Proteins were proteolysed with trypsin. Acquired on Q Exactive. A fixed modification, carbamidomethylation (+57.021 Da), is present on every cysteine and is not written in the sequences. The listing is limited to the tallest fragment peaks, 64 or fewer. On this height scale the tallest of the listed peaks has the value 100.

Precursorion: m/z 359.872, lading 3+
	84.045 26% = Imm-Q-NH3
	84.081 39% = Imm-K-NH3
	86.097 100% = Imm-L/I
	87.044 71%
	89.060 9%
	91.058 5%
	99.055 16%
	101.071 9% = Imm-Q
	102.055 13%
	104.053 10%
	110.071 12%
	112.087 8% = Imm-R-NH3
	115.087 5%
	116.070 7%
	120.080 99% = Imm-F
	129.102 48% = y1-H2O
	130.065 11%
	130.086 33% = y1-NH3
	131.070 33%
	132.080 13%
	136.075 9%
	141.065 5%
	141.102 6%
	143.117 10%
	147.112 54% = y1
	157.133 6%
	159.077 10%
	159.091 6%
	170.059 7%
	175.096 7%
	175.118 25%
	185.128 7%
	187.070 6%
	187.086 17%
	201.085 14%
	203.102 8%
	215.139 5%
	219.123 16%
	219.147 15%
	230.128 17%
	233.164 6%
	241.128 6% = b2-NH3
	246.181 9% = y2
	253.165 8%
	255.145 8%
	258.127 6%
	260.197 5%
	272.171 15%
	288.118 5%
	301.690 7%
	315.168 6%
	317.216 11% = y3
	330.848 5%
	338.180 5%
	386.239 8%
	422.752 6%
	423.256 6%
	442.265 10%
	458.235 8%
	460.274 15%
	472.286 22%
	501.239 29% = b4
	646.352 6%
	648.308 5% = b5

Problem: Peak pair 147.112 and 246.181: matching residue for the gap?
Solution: For a gap of 99.069, the match is valine (V), with residue mass 99.068.

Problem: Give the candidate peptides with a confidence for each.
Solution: TRQDFLAVK - high, 99%

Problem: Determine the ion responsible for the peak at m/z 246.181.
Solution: The ion y2 accounts for m/z 246.181: the last 2 residues (VK), charge 1+.